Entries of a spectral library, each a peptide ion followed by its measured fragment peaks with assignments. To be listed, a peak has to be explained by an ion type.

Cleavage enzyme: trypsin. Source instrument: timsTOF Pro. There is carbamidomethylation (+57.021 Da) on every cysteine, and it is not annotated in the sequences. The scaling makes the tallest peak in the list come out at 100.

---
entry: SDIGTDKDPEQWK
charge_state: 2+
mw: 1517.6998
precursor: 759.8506
moz: [286.135, 316.157, 333.187, 355.160, 443.235, 444.224, 456.202, 461.249, 474.216, 523.250, 571.228, 573.769, 589.240, 590.286, 593.766, 594.261, 602.278, 649.819, 650.319, 658.818, 670.307, 687.337, 699.328, 716.326, 750.845, 802.362, 814.344, 832.358, 930.457, 1045.488, 1058.451, 1059.451, 1146.532, 1169.485, 1186.515, 1203.560]
h: [2, 5, 18, 3, 3, 5, 2, 10, 4, 3, 4, 3, 8, 3, 5, 6, 24, 4, 6, 55, 2, 100, 3, 10, 18, 22, 7, 68, 11, 13, 10, 10, 8, 2, 11, 12]
assignment: ["int(DIG)", "y2-NH3", "y2", "b4-H2O", "y3-H2O", "y3-NH3", "b5-H2O", "y3", "b5", "y8++", "b6-H2O", "y9++", "b6", "y4", "b11++", "b11++ M+1", "y10++", "y11-H2O++", "y11-NH3++", "y11++", "y5-NH3", "y5", "b7-H2O", "y12++", "prec-H2O++", "y6", "b8-H2O", "b8", "y7", "y8", "b10", "b10 M+1", "y9", "b11-NH3", "b11", "y10"]
How sure: confident

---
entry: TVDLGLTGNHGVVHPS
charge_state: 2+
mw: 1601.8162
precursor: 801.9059
moz: [203.099, 229.114, 316.144, 340.160, 410.171, 429.232, 439.224, 458.254, 468.238, 486.247, 494.239, 502.740, 559.280, 579.295, 581.332, 587.797, 595.315, 599.336, 623.329, 682.360, 692.357, 700.861, 701.853, 732.380, 742.864, 792.892, 793.402, 846.407, 903.444, 991.483, 1004.475, 1164.578, 1174.582, 1400.713, 1402.693]
h: [11, 13, 55, 35, 11, 20, 15, 12, 22, 42, 18, 14, 16, 13, 18, 39, 30, 32, 10, 12, 26, 34, 94, 10, 14, 11, 44, 57, 60, 12, 100, 15, 31, 24, 34]
assignment: ["y2", "int(DL)", "b3", "y3", "int(TGNH)", "b4", "y4", "a5", "b5-H2O", "b5", "y10-NH3++", "y10++", "y11++", "y12-NH3++", "b6-H2O", "y12++", "y6", "b6", "b13-H2O++", "b7-H2O", "b14-NH3++", "b14++", "y14++", "y7", "y15-NH3++", "prec-H2O++", "prec-NH3++", "y8", "y9", "b10-NH3", "y10", "b12", "y12", "b14", "y14"]
How sure: confident